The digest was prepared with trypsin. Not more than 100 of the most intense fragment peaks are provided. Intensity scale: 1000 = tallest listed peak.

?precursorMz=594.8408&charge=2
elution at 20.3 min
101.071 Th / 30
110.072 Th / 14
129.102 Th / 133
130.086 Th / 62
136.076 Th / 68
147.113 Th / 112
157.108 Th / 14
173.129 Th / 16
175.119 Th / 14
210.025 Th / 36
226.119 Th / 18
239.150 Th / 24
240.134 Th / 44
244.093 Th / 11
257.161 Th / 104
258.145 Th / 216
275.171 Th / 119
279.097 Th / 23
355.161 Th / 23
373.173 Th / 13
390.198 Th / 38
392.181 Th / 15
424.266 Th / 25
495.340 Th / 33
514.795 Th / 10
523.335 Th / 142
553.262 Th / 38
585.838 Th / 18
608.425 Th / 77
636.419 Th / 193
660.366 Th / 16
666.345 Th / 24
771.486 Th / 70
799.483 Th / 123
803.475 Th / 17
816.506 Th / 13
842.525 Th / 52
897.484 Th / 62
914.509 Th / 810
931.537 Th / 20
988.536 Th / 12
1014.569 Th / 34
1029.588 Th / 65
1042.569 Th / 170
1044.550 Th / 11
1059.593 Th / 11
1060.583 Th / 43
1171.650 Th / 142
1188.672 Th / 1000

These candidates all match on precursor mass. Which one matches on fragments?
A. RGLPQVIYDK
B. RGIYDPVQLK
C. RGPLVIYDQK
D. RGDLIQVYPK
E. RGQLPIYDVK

Answer C: RGPLVIYDQK.

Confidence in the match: 99%
Peak labels:
  101.071 Imm-Q
  129.102 y1-H2O+
  130.086 y1-NH3+
  136.076 Imm-Y
  147.113 y1+
  244.093 int(DQ)
  257.161 y2-H2O+
  258.145 y2-NH3+
  275.171 y2+
  279.097 int(YD)
  373.173 y3-NH3+
  390.198 y3+
  392.181 int(IYD)
  424.266 b4+
  495.340 a5+
  523.335 b5+
  553.262 y4+
  585.838 p-H2O++
  608.425 a6+
  636.419 b6+
  666.345 y5+
  771.486 a7+
  799.483 b7+
  897.484 b8-NH3+
  914.509 b8+
  1014.569 y9-H2O+
  1042.569 b9+
  1188.672 p+